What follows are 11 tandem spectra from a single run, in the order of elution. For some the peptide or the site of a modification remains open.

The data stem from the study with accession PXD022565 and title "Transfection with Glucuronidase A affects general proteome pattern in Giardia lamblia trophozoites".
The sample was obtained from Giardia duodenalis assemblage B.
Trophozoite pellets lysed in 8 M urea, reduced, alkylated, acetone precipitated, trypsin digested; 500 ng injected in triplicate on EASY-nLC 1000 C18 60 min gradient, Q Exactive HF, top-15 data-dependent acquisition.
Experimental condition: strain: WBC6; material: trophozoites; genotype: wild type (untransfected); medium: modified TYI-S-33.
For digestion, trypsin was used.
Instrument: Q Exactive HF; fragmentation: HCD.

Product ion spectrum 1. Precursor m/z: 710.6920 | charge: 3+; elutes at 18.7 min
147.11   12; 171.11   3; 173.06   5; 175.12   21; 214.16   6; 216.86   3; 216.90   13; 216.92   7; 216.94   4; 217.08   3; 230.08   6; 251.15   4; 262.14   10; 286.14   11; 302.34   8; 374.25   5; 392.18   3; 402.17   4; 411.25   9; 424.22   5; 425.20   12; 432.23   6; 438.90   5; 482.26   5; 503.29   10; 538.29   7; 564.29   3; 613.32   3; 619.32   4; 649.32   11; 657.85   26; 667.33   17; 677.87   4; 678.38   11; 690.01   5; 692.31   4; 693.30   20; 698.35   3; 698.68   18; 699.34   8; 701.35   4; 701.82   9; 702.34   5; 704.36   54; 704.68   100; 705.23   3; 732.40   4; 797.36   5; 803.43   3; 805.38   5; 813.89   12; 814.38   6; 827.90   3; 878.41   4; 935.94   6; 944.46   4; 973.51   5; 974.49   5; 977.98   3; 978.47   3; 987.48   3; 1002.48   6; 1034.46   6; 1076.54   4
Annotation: 175.12: y1; 374.25: y3; 503.29: y4; 1002.48: y9; 657.85: y11^2+; 944.46: y16^2+; 564.29: b9^2+; 813.89: b14^2+; 878.41: b15^2+; 977.98: b17^2+; 827.90: y14-NH3^2+; 935.94: y16-NH3^2+; 797.36: b7-H2O; 805.38: b14-NH3^2+; 214.16: a2; 704.36: p-H2O^3+; 704.68: p-NH3^3+; 217.08: int. SE
Call: QLSEELDRRPTGEDEKAR at M+1
Conf.: moderate
Competing matches: nothing close

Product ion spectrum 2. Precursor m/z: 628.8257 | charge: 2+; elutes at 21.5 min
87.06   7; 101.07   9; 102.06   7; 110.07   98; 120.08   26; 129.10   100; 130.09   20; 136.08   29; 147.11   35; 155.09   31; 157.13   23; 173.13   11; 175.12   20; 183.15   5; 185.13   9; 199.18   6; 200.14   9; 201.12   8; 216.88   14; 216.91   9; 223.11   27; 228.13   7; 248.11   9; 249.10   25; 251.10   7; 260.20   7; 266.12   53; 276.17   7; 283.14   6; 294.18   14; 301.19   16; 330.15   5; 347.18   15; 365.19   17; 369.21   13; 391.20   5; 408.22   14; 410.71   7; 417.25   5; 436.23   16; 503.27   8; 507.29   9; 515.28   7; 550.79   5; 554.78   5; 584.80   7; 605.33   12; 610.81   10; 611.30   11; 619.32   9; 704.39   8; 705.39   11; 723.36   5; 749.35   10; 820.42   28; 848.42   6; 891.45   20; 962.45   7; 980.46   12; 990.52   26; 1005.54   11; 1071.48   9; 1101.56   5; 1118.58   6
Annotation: 147.11: y1; 294.18: y2; 408.22: y3; 507.29: y4; 723.36: y6; 820.42: y7; 410.71: y7^2+; 891.45: y8; 990.52: y9; 1118.58: y10; 266.12: b2; 365.19: b3; 436.23: b4; 749.35: b7; 848.42: b8; 129.10: y1-H2O; 130.09: y1-NH3; 276.17: y2-H2O; 391.20: y3-NH3; 1101.56: y10-NH3; 550.79: y10-H2O^2+; 248.11: b2-H2O; 249.10: b2-NH3; 347.18: b3-H2O; 619.32: p-H2O^2+; 200.14: int. QV-CO; 228.13: int. QV; 87.06: immonium N; 101.07: immonium Q; 102.06: immonium E; 110.07: immonium H; 120.08: immonium F
Call: HQVAPSEVNFK at M+1
Conf.: very strong
Competing matches: nothing close
Elemental formula: C56H86N16O17
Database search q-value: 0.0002

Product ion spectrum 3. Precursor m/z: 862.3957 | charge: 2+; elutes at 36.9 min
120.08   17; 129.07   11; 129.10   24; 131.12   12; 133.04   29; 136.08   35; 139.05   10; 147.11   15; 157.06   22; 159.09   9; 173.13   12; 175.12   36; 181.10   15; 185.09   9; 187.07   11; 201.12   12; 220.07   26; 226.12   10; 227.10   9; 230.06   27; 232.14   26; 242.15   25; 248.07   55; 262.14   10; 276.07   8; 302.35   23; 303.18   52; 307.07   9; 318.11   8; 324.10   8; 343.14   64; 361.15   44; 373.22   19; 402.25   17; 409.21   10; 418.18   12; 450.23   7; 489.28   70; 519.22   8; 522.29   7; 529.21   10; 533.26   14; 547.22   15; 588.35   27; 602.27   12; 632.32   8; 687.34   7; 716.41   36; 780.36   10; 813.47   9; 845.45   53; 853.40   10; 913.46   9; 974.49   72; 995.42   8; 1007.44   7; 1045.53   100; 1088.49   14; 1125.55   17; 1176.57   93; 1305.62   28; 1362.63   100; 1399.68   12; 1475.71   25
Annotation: 175.12: y1; 232.14: y2; 303.18: y3; 402.25: y4; 489.28: y5; 588.35: y6; 716.41: y7; 845.45: y8; 974.49: y9; 1045.53: y10; 1176.57: y11; 1305.62: y12; 1362.63: y13; 1475.71: y14; 248.07: b2; 361.15: b3; 418.18: b4; 547.22: b5; 230.06: b2-H2O; 343.14: b3-H2O; 529.21: b5-H2O; 133.04: a1; 220.07: a2; 519.22: a5; 129.07: int. AG; 173.13: int. SL-CO; 187.07: int. GE; 201.12: int. SL; 318.11: int. GEM
Call: C[Carbamidomethyl]SLGEMAEEQVSVAGR at M+1
Conf.: very strong
Competing matches: nothing close
Elemental formula: C68H115N21O27S2
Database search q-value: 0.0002

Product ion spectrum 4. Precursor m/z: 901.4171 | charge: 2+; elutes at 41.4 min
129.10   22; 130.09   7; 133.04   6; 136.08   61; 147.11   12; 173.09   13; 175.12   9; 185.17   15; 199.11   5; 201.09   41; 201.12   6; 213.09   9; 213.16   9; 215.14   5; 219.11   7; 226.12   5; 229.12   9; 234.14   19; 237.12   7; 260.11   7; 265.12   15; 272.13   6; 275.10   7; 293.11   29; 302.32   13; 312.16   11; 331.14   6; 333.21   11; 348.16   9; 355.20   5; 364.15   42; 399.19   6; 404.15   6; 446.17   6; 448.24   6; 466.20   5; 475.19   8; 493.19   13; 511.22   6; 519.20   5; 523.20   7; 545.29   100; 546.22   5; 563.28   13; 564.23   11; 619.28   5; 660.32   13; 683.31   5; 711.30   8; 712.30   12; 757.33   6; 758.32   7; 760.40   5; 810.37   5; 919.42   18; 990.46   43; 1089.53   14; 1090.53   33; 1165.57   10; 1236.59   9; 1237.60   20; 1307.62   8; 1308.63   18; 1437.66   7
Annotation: 147.11: y1; 234.14: y2; 333.21: y3; 448.24: y4; 545.29: y5; 660.32: y6; 919.42: y8; 990.46: y9; 1089.53: y10; 1236.59: y11; 201.09: b2; 364.15: b3; 493.19: b4; 564.23: b5; 711.30: b6; 810.37: b7; 129.10: y1-H2O; 130.09: y1-NH3; 475.19: b4-H2O; 546.22: b5-H2O; 173.09: a2; 213.09: int. DP; 219.11: int. AF; 260.11: int. C[Carbamidomethyl]V; 265.12: int. EY-CO; 275.10: int. EY-H2O; 293.11: int. EY; 312.16: int. VDP; 331.14: int. VAC[Carbamidomethyl]; 348.16: int. EAF; 399.19: int. PDVS; 446.17: int. AC[Carbamidomethyl]VD; 511.22: int. YEAF; 133.04: immonium C(cam); 136.08: immonium Y; 712.30: b6 isotope; 1090.53: y10 isotope; 1237.60: y11 isotope
Call: AEYEAFVAC[Carbamidomethyl]VDPDVSK at M+2
Conf.: very strong
Competing matches: nothing close
Elemental formula: C79H118N18O28S
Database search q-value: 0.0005

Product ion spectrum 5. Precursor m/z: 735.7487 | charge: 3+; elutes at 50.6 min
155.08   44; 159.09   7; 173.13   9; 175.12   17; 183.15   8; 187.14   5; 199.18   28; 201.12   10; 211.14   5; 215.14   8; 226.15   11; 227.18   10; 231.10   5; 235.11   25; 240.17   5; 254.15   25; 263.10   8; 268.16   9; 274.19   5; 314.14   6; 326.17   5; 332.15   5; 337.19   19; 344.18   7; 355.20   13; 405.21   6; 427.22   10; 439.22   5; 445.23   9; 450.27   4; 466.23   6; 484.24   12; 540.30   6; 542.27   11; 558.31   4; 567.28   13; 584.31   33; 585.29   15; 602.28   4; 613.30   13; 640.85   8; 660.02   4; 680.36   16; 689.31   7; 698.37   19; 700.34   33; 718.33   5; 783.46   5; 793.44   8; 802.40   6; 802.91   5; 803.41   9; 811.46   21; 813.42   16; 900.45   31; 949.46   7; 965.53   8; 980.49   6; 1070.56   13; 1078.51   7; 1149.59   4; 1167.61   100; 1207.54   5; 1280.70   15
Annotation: 175.12: y1; 405.21: y3; 542.27: y4; 613.30: y5; 700.34: y6; 813.42: y7; 900.45: y8; 1070.56: y10; 1167.61: y11; 584.31: y11^2+; 1280.70: y12; 640.85: y12^2+; 660.02: y19^3+; 227.18: b2; 811.46: b8; 1149.59: y11-H2O; 793.44: b8-H2O; 199.18: a2; 783.46: a8; 155.08: int. PG; 173.13: int. VT-CO; 183.15: int. LP-CO; 187.14: int. TI-CO; 201.12: int. VT; 211.14: int. LP; 215.14: int. TI; 231.10: int. TE; 254.15: int. PGV; 268.16: int. LPG; 314.14: int. TET-H2O; 332.15: int. TET; 355.20: int. PGVT; 445.23: int. TETI; 484.24: int. PGVTE; 585.29: int. PGVTET
Call: LLPGVTETILPGLSLSAHTER at M+1
Conf.: very strong
Competing matches: nothing close
Elemental formula: C98H166N26O31
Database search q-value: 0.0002

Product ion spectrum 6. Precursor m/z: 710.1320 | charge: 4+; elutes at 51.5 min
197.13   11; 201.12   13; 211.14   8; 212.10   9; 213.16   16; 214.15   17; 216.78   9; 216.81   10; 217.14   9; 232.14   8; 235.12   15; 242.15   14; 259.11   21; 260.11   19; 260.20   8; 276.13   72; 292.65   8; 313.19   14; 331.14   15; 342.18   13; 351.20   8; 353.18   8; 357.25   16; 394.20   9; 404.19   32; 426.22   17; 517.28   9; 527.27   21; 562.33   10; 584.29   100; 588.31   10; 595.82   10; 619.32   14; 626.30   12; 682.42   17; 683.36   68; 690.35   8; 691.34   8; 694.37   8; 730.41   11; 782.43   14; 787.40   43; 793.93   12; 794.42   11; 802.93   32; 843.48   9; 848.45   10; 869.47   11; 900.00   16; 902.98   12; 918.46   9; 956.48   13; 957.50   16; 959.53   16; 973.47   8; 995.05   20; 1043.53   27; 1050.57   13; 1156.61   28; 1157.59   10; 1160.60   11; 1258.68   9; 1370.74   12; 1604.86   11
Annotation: 232.14: y2; 426.22: y4; 527.27: y5; 584.29: y6; 292.65: y6^2+; 683.36: y7; 342.18: y7^2+; 782.43: y8; 869.47: y9; 956.48: y10; 1043.53: y11; 1156.61: y12; 1370.74: y14; 1604.86: y16; 802.93: y16^2+; 902.98: y18^2+; 959.53: y19^2+; 995.05: y20^2+; 276.13: b2; 404.19: b3; 517.28: b4; 588.31: b5; 918.46: b8; 793.93: y16-H2O^2+; 794.42: y16-NH3^2+; 1050.57: y21-NH3^2+; 259.11: b2-NH3; 201.12: int. LS; 211.14: int. LP; 214.15: int. QL-CO; 235.12: int. PH; 242.15: int. QL; 260.11: int. MQ; 313.19: int. QLA; 331.14: int. AMQ; 562.33: int. PHTII
Call: FQQLAMQALSLPHTIISSSVVGTGHGR at M+2
Conf.: very strong
Competing matches: nothing close
Elemental formula: C124H203N37O37S
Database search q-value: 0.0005

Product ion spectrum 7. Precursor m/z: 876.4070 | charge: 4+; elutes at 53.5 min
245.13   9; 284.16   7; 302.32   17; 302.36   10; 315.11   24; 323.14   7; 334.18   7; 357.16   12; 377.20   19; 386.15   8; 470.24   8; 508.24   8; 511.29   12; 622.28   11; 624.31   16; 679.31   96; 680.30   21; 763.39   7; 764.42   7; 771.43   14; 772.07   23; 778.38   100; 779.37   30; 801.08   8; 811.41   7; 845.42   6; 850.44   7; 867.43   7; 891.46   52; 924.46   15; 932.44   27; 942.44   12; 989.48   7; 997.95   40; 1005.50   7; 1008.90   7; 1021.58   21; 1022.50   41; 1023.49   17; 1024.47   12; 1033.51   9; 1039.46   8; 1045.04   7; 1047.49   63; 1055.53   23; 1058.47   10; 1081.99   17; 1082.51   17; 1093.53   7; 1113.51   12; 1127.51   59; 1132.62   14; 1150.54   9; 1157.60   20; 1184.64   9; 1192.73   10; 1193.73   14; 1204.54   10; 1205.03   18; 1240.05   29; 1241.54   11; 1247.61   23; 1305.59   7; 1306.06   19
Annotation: 377.20: y3; 508.24: y4; 622.28: y5; 679.31: y6; 778.38: y7; 891.46: y8; 1022.50: y9; 1093.53: y10; 1150.54: y11; 1247.61: y12; 624.31: y12^2+; 942.44: b8; 1055.53: b9; 932.44: b17^2+; 997.95: b18^2+; 1047.49: b19^2+; 1127.51: b20^2+; 1204.54: b22^2+; 1240.05: b23^2+; 1305.59: b24^2+; 245.13: int. ML; 315.11: int. C[Carbamidomethyl]PG; 357.16: int. VC[Carbamidomethyl]P; 386.15: int. C[Carbamidomethyl]PGA; 470.24: int. PGAML
Call: ATDWLFAHLPAC[Carbamidomethyl]AGHSQMVC[Carbamidomethyl]PGAMLVGNMTEK at M+2
Conf.: strong
Competing matches: nothing close
Elemental formula: C151H234N42O44S5
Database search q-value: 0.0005

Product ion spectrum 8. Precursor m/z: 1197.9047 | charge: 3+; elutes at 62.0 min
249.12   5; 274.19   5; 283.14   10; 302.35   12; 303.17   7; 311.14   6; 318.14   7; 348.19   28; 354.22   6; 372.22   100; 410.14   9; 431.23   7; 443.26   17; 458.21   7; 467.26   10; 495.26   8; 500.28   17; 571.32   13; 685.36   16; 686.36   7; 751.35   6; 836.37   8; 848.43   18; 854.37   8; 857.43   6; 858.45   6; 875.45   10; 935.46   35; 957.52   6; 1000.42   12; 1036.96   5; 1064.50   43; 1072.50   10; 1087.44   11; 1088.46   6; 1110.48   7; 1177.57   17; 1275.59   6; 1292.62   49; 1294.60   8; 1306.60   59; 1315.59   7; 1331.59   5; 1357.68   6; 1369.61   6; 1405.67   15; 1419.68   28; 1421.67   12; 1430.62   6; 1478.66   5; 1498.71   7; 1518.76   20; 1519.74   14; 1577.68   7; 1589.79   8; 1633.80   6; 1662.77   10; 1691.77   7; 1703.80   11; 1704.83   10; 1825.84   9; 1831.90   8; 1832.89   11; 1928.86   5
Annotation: 372.22: y3; 443.26: y4; 500.28: y5; 571.32: y6; 685.36: y7; 848.43: y8; 935.46: y9; 1064.50: y10; 1177.57: y11; 1292.62: y12; 1405.67: y13; 1518.76: y14; 1633.80: y15; 348.19: b3; 495.26: b4; 857.43: b7; 1072.50: b9; 1662.77: b14; 1825.84: b15; 354.22: y3-H2O; 1275.59: y12-NH3; 1294.60: y23-NH3^2+; 467.26: a4; 283.14: int. YF-CO; 311.14: int. YF; 410.14: int. YMD
Call: AIYFFSQQSPEHNLYMDLIDIESYNAGAPQK at M+2
Conf.: strong
Competing matches: nothing close
Elemental formula: C163H237N39O51S
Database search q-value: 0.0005

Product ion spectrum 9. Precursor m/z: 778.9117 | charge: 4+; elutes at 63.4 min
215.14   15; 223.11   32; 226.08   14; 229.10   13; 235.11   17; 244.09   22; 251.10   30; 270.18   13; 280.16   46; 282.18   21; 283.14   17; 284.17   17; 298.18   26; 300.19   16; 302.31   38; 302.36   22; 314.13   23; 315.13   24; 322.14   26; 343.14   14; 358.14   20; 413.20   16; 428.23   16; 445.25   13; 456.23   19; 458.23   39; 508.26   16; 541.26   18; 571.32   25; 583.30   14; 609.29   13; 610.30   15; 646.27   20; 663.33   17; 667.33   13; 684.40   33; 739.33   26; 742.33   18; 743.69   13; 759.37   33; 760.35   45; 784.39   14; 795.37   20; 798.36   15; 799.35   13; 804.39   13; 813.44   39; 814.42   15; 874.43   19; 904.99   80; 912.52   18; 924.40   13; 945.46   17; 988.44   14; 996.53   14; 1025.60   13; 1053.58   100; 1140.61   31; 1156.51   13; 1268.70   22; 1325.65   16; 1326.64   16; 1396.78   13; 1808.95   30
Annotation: 284.17: y2; 458.23: y4; 571.32: y5; 684.40: y6; 813.44: y7; 912.52: y8; 1025.60: y9; 1140.61: y10; 1268.70: y11; 1396.78: y12; 1808.95: y16; 904.99: y16^2+; 1053.58: y19^2+; 300.19: b3; 663.33: b6; 874.43: b8; 996.53: y18-NH3^2+; 282.18: b3-H2O; 445.25: b4-H2O; 759.37: b7-H2O; 760.35: b7-NH3; 988.44: b9-NH3; 223.11: int. SY-CO; 226.08: int. EN-H2O; 229.10: int. PM; 235.11: int. YA; 244.09: int. EN; 251.10: int. SY; 280.16: int. PSI-H2O; 298.18: int. PSI; 314.13: int. PSE; 315.13: int. AEN; 322.14: int. SYA; 343.14: int. NPM; 413.20: int. PSEV; 541.26: int. PSEVQ
Call: VISYAENPMPSIPSEVQKDIVEIISSHK at M+2
Conf.: very strong
Competing matches: nothing close
Elemental formula: C138H224N34O45S
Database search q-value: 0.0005

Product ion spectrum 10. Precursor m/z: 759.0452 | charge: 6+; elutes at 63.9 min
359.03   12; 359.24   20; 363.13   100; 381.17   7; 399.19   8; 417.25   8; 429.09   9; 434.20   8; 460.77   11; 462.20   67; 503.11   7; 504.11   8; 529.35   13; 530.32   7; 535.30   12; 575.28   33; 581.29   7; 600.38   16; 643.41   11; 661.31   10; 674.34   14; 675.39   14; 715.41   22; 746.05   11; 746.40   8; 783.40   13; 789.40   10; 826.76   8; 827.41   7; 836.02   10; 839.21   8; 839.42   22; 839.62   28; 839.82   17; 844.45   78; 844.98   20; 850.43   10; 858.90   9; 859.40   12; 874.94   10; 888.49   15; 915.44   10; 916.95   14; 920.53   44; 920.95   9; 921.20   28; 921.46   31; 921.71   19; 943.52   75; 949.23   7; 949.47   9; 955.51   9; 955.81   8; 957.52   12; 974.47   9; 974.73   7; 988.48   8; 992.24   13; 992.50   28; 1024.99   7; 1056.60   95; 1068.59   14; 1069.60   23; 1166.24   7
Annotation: 920.53: y8; 460.77: y8^2+; 675.39: y12^2+; 844.98: y15^2+; 888.49: y16^2+; 746.05: y19^3+; 826.76: y21^3+; 850.43: y22^3+; 955.51: y25^3+
Call: ENIPEATIWSMFHQMALALEYC[Carbamidomethyl]HSPNKPGFKPGEIVIHR at M+1
Conf.: weak
Competing matches: EN[Deamidated]IPEATIWSMFHQMALALEYC[Carbamidomethyl]HSPNKPGFKPGEIVIHR, very weak
Either deamidation, or the instrument picked a heavier isotope.

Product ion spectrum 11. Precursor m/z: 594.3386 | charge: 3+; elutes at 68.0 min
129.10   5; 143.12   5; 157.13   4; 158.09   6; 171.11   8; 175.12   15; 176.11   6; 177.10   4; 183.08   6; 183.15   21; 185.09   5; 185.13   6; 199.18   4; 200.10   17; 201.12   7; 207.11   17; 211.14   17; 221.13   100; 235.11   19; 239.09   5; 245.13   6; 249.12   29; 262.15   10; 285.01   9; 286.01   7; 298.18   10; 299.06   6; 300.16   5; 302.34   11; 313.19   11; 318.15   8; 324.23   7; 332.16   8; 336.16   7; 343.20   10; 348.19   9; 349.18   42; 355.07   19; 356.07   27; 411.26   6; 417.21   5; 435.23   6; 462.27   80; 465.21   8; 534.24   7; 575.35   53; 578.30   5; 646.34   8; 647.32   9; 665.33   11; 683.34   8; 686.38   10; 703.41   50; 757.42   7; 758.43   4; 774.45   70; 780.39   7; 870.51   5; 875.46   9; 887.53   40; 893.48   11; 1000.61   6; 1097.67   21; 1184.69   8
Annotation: 175.12: y1; 262.15: y2; 349.18: y3; 462.27: y4; 575.35: y5; 703.41: y6; 774.45: y7; 887.53: y8; 1000.61: y9; 1097.67: y10; 1184.69: y11; 249.12: b2; 336.16: b3; 683.34: b6; 780.39: b7; 893.48: b8; 158.09: y1-NH3; 245.13: y2-NH3; 332.16: y3-NH3; 686.38: y6-NH3; 343.20: y6-H2O^2+; 757.42: y7-NH3; 870.51: y8-NH3; 318.15: b3-H2O; 465.21: b4-H2O; 578.30: b5-H2O; 665.33: b6-H2O; 875.46: b8-H2O; 221.13: a2; 157.13: int. IA-CO; 183.15: int. PI-CO; 185.09: int. SP; 185.13: int. IA; 200.10: int. AQ; 201.12: int. LS; 207.11: int. FS-CO; 211.14: int. PI; 235.11: int. FS; 298.18: int. LSP; 313.19: int. IAQ; 324.23: int. PII; 348.19: int. SFL; 411.26: int. LSPI; 435.23: int. SFLS
Call: TFSFLSPIIAQLISSR at M+1
Conf.: very strong
Competing matches: nothing close
Elemental formula: C83H134N20O23
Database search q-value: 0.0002